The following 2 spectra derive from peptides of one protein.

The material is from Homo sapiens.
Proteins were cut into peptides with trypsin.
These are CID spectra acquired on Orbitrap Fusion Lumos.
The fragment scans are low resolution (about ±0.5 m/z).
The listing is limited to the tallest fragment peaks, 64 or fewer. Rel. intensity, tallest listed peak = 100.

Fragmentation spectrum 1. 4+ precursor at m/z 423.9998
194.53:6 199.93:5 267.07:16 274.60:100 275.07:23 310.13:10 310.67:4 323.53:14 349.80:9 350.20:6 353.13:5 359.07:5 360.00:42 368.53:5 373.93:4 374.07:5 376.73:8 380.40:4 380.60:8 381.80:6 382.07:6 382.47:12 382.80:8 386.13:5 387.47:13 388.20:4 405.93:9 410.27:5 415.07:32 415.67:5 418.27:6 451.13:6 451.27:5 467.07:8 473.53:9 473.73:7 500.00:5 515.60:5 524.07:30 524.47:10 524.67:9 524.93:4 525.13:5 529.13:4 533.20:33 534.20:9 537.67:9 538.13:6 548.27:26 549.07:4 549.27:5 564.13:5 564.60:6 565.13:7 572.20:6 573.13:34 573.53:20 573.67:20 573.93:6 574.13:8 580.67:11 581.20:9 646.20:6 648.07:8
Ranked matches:
1. [TMTpro]-K[Succinyl]LNDAQAPK[TMTpro] (90%)
Peaks accounted for: 267.07 -> b1++, 274.60 -> y2++, 451.27 -> y1, 524.47 -> y7++, 533.20 -> b1, 534.20 -> b1 isotope, 537.67 -> b6++, 548.27 -> y2, 549.07 -> y2 isotope, 573.13 -> b7++, 581.20 -> y8++

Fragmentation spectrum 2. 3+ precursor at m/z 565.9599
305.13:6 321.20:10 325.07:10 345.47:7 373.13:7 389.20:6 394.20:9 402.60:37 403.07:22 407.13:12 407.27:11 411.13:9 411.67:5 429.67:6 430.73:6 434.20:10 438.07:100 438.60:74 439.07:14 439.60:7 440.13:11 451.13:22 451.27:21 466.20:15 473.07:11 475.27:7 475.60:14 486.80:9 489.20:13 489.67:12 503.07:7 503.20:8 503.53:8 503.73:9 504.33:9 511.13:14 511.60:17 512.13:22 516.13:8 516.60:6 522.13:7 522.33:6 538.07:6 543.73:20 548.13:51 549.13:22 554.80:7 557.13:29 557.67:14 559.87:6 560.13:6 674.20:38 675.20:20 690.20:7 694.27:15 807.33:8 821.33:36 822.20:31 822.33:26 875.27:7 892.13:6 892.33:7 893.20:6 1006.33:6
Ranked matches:
1. [TMTpro]-EQQNAFYEILH (99%)
Peaks accounted for: 402.60 -> b4++ or y6-H2O++, 411.13 -> y6++, 434.20 -> b1, 438.07 -> b5++, 503.73 -> y8++, 511.13 -> y4, 512.13 -> b6++, 674.20 -> y5, 675.20 -> y5 isotope, 690.20 -> b3, 821.33 -> y6, 875.27 -> b5, 892.33 -> y7, 1006.33 -> y8

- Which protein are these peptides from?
  Immunoglobulin G-binding protein A (spa, P38507, Staphylococcus aureus).

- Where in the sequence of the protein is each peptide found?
  EQQNAFYEILH (219-229), KLNDAQAPK (261-269).

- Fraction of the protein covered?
  The peptides cover 20 of the 508 residues, i.e. 4%.